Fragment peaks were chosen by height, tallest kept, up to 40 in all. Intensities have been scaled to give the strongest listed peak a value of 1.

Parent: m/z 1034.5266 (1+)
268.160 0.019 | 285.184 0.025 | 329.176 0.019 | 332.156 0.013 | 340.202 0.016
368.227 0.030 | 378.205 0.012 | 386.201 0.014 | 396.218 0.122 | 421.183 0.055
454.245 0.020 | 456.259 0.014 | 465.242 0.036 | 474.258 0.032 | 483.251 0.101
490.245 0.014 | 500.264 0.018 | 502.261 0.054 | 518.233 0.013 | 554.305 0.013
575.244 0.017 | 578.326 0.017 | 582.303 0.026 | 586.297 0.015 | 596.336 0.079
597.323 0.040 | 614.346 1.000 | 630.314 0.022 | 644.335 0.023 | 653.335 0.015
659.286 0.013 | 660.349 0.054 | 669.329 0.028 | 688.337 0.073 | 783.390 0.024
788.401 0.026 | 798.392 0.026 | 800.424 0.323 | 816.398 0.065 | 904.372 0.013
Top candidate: AYWPGLQSL (firm)
Chemical formula: C50H71N11O13
Error: -3.8 ppm
From protein: ER degradation-enhancing alpha-mannosidase-like protein 2 (EDEM2, Q9BV94)
Protein positions: 317-325
Taxon: Homo sapiens
Observed mass: 1033.519 Da
Peak assignments: 268.160 -> internal PGL | 329.176 -> y3-H2O | 386.201 -> internal GLQS | 396.218 -> internal PGLQ | 421.183 -> b3 | 454.245 -> internal WPGL | 483.251 -> internal PGLQS | 490.245 -> a4 | 500.264 -> y5-NH3 | 518.233 -> b4 | 596.336 -> y6-H2O | 597.323 -> y6-NH3 | 614.346 -> y6 | 660.349 -> a6 | 688.337 -> b6 | 783.390 -> y7-NH3 | 788.401 -> a7 | 798.392 -> b7-H2O | 800.424 -> y7 | 816.398 -> b7

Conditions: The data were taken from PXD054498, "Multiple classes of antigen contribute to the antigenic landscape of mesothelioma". Sample from Homo sapiens. Pleural effusion cells lysed; HLA class I complexes immunoprecipitated with W6/32 on Protein A resin, eluted with 10% acetic acid, filtered through a 5 kDa cutoff; Evosep One Whisper 20 SPD, timsTOF Pro 2 DDA with iRT peptides. Sample conditions: material: pleural effusion cells; clinical group: epithelioid malignant pleural mesothelioma; extract: HLA class I peptides (W6/32 immunoprecipitation). No digest: the peptides were measured without adding a protease. Instrument | Bruker Daltonics timsTOF series.